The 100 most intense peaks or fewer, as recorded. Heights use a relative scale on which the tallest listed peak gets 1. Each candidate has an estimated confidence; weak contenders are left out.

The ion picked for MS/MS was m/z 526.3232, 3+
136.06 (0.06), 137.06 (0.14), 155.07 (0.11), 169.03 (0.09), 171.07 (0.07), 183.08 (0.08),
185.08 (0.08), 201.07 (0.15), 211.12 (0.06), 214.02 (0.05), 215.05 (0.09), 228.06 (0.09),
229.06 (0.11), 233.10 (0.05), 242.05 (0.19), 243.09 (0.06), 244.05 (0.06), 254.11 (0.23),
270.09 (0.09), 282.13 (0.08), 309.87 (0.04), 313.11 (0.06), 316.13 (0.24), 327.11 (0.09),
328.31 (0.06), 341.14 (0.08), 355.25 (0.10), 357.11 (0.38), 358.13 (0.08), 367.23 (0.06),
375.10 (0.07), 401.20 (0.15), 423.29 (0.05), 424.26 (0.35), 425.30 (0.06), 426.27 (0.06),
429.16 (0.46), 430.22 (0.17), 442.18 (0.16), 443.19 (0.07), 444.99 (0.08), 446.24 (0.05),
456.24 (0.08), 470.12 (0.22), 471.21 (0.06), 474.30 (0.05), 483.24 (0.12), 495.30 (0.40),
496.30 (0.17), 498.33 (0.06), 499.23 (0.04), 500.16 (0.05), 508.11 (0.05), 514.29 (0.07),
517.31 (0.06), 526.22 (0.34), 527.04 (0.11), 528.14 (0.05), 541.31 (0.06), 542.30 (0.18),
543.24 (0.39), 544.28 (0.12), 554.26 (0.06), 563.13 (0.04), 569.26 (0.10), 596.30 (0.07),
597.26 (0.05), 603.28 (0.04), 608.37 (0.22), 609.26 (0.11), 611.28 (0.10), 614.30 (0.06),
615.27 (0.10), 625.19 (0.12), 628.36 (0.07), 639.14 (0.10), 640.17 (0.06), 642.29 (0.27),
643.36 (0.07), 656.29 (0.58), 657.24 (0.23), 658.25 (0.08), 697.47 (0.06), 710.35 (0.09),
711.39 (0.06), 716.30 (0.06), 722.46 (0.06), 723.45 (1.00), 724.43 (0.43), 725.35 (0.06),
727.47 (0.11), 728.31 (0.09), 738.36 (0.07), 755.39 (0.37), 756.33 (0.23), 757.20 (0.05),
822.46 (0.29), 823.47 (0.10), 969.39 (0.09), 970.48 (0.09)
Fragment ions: y1 155.07 | y2 254.11 | y3 367.23 | y4 424.26 | y5 495.30 | y6 608.37 | y7 723.45 | y8 822.46 | b2 211.12 | b3 282.13 | b4 429.16 | b5 542.30 | b6 656.29 | b7 755.39 | y1-H2O 137.06 | a2 183.08 | a4 401.20 | y4 isotope 425.30 | b4 isotope 430.22 | y5 isotope 496.30 | y6 isotope 609.26 | b6 isotope 657.24 | y7 isotope 724.43 | b7 isotope 756.33 | y8 isotope 823.47
Top hit: IPAFLNVVDIAGLVK[Label:13C(6)15N(2)] [0.99]
Modified residues: a heavy SILAC label on K15
Formula: C69[13C]6H125N15[15N]2O19
Bond coverage: 13 of 14
Protein match: Obg-like ATPase 1 (OLA1, Q9NTK5)
Residues: 84-98
Protein's organism: Homo sapiens

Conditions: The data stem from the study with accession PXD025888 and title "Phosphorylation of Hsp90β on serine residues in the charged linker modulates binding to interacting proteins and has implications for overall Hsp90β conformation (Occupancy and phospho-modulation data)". The biological source of the sample is Homo sapiens. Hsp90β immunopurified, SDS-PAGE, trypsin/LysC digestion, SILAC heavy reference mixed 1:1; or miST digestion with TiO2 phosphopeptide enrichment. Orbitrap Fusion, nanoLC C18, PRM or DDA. Data were collected on Orbitrap Fusion. The fragment scans are low resolution (about ±0.5 m/z).